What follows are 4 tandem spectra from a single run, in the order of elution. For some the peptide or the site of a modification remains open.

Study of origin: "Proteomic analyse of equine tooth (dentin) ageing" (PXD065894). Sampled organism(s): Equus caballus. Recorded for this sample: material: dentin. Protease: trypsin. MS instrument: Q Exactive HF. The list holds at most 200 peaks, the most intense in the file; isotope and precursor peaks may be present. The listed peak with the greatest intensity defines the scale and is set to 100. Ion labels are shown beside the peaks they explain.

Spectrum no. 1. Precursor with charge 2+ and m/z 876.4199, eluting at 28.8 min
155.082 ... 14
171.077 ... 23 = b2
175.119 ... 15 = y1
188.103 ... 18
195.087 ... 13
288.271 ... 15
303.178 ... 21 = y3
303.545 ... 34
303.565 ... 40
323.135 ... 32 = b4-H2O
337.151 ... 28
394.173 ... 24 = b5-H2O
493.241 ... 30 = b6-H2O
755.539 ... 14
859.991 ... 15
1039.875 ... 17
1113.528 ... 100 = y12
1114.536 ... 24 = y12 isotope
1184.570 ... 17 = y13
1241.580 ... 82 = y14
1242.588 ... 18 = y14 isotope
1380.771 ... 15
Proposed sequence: GP[Oxidation]P[Oxidation]GAVGAP[Oxidation]GVNGAP[Oxidation]GEAGR - 35%; alternatively none of these - 65%

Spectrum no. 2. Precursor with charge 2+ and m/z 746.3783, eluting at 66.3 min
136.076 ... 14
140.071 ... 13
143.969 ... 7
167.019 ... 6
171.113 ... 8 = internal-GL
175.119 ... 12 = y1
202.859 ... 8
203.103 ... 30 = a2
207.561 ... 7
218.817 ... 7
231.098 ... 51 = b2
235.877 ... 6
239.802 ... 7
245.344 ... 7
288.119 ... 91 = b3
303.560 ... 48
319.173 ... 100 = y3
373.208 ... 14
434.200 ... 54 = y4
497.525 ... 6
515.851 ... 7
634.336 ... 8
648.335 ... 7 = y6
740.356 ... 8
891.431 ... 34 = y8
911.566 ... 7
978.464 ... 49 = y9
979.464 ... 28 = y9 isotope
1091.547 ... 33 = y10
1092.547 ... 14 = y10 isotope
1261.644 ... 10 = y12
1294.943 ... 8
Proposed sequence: TEGLLSGWTLN[Deamidated]GSR - 99%
From protein: Vitamin K-dependent protein Z (PROZ, F6SR87)
Order not fixed by the main ion series: T1-E2, G7-W8, T9-L10, G12-S13

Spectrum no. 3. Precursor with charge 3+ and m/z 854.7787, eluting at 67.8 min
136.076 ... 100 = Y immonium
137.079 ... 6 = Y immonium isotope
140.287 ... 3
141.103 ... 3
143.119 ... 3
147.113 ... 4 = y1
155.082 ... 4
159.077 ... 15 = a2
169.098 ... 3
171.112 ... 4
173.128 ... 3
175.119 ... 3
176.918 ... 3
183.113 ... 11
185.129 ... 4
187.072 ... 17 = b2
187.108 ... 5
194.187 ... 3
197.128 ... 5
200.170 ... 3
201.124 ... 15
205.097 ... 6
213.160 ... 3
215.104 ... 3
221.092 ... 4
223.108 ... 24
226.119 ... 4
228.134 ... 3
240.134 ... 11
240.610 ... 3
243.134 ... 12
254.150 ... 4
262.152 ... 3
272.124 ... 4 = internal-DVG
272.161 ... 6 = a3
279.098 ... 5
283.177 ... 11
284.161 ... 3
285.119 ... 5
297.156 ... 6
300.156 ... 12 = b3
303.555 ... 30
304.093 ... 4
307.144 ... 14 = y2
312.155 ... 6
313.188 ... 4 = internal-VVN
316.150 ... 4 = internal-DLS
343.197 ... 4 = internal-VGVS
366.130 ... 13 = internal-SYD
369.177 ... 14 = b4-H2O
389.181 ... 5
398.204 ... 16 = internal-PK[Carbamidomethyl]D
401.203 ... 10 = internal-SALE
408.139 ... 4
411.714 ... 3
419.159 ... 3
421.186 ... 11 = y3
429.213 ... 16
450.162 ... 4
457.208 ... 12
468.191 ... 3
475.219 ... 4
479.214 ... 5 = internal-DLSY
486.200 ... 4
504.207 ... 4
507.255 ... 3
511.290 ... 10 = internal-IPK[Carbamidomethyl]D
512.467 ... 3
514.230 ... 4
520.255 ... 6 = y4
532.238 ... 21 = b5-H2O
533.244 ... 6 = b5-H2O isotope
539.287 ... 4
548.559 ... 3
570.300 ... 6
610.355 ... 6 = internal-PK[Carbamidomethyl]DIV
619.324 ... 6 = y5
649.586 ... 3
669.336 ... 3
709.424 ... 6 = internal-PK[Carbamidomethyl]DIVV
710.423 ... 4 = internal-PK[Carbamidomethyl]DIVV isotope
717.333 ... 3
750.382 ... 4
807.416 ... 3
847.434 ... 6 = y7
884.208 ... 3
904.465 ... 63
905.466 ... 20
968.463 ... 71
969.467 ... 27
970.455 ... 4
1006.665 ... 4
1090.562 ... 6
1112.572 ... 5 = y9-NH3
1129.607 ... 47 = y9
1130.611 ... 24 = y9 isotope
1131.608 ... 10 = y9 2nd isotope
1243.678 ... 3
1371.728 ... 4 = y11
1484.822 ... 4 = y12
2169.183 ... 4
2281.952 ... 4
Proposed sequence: ADLSYDVGVSALEIPK[Carbamidomethyl]DIVVNC[Carbamidomethyl]K - 65%; alternatively ADLSYDVGVSALEIPKD[Carbamidomethyl]IVVNC[Carbamidomethyl]K - 5%; alternatively none of these - 30%

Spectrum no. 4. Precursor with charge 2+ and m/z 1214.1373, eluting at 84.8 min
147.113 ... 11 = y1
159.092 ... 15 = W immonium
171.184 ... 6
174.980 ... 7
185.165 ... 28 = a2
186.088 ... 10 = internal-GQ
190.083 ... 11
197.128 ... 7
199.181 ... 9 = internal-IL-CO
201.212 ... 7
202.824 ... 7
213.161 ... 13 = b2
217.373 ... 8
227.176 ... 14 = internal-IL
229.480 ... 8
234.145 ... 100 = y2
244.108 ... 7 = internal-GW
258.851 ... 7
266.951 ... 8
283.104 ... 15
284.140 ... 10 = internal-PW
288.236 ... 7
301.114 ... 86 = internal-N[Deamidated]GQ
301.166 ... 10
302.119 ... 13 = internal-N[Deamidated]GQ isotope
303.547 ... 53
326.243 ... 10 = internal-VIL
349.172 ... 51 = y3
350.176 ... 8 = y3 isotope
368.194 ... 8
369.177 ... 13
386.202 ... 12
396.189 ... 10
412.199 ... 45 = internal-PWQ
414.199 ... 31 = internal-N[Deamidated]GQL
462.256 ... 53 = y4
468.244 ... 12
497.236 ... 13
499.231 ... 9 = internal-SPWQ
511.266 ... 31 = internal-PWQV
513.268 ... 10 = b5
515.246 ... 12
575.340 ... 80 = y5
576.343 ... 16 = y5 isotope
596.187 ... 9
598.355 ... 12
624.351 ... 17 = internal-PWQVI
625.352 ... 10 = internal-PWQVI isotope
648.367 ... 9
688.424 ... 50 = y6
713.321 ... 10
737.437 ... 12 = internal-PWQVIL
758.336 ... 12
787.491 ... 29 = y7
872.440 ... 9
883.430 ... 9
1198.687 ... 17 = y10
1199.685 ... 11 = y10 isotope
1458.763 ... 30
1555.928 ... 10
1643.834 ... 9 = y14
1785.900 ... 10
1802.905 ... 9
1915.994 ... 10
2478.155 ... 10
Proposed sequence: LVN[Deamidated]GQLTGWGDSPWQVILLDSK - 80%; alternatively LVNGQ[Deamidated]LTGWGDSPWQVILLDSK - 10%
From protein: Vitamin K-dependent protein C (PROC, A0A5F5PZL5)